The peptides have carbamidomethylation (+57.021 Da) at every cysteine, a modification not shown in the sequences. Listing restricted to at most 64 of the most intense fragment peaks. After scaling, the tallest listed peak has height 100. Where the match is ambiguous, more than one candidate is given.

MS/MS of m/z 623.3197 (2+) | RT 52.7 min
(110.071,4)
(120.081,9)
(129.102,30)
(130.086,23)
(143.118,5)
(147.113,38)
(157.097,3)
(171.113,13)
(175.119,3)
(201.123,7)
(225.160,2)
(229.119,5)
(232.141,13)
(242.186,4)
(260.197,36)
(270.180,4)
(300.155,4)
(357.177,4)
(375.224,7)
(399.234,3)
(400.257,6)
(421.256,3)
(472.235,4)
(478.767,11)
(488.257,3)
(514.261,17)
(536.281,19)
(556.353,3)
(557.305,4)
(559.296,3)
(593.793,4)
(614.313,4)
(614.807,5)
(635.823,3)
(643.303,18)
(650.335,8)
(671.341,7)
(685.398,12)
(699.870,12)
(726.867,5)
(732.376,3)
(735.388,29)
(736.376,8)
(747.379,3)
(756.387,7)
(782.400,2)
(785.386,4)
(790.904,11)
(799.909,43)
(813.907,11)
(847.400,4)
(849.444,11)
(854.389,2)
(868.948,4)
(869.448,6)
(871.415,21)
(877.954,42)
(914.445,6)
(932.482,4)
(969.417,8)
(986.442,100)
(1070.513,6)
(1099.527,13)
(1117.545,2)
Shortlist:
#1 RLEDELDDLK [99%]
Modifications: none
Chemical formula: C52H88N14O21
Monoisotopic mass: 1244.6248 Da
Precursor mass error: +0.0 ppm
Backbone bonds with an ion: 7 of 9
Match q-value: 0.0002
Order not fixed by the main ion series: R1-E3
Peaks accounted for:
| m/z | ion |
|---|---|
| 129.102 | y1-18 |
| 130.086 | y1-17 |
| 147.113 | y1 |
| 201.123 | int(LD-28) |
| 229.119 | int(LD) |
| 242.186 | y2-18 |
| 260.197 | y2 |
| 375.224 | y3 |
| 399.234 | b3 |
| 472.235 | y4-18 |
| 514.261 | b4 |
| 614.313 | prec-18^2 |
| 614.807 | prec-17^2 |
| 643.303 | b5 |
| 732.376 | y6 |
| 756.387 | b6 |
| 847.400 | y7 |
| 854.389 | b7-17 |
| 871.415 | b7 |
| 969.417 | b8-17 |
| 986.442 | b8 |
| 1099.527 | b9 |
Likely also present: LGVEAVLDDRDERPGVK, charge 3, m/z 623.33; its peaks: b2 171.113, b3 270.180, y4 400.257, y5 556.353, y6 685.398

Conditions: Protease: trypsin. For these measurements the instrument was Orbitrap Exploris 480 and fragmentation was done by HCD.